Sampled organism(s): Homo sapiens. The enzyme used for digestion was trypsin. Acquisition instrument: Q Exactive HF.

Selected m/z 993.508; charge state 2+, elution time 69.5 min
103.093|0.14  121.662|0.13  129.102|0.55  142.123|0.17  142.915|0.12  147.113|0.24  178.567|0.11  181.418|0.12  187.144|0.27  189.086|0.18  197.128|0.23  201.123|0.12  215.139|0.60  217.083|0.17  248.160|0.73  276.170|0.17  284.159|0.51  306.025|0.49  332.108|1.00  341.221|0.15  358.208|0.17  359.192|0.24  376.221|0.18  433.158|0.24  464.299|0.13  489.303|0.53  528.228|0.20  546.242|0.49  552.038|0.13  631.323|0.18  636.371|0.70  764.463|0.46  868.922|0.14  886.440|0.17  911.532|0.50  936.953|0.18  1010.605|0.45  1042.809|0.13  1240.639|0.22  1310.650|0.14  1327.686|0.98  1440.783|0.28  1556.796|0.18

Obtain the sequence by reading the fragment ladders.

The precursor is at m/z 993.508, its charge is 2+, and its neutral mass is 1985.001 Da.

Start at 19.018 (water plus a proton) and follow the y series from the C-terminus:
y1 147.113: +128.095 = K
y2 248.160: +101.047 = T
y3 376.221: +128.061 = Q
y4 489.303: +113.082 = L/I
y5 636.371: +147.068 = F
y6 764.463: +128.092 = K
y7 911.532: +147.069 = F
y8 1010.605: +99.073 = V
y10 1240.639: +230.034 = a gap consistent with D + D
y11 1327.686: +87.047 = S
y12 1440.783: +113.097 = L/I
From the last y ion up to MH+: 545.23 = unidentified residues

The b-ion series, read from the N-terminus, with a start of 1.007 (one proton):
b2 215.139: +214.132 = tentatively L/I + T, order unknown
b 546.242: +331.103 = unidentified residues

So far the sequence reads <214.132><331.103>LS<230.034>VFKFLQTK, with masses in place of the unread parts. Leu and Ile weigh the same, so both are written L.

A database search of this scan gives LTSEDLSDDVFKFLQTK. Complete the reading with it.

214.132 = LT (calculated 214.132)
331.103 = SED (calculated 331.102)
230.034 = DD (calculated 230.054)
Total: 1984.999 Da calculated, 1985.001 Da from the precursor.

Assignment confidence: very strong
Peak labels:
  147.113 y1
  248.160 y2
  376.221 y3
  489.303 y4
  636.371 y5
  764.463 y6
  911.532 y7
  1010.605 y8
  1240.639 y10
  1327.686 y11
  1440.783 y12
  886.440 y15++
  936.953 y16++
  215.139 b2
  546.242 b5
  129.102 y1-H2O
  358.208 y3-H2O
  359.192 y3-NH3
  1310.650 y11-NH3
  197.128 b2-H2O
  284.159 b3-H2O
  528.228 b5-H2O
  187.144 a2
  189.086 internal-TS
  201.123 internal-LS
  217.083 internal-SE
  276.170 internal-FK
  332.108 internal-SED
  433.158 internal-TSED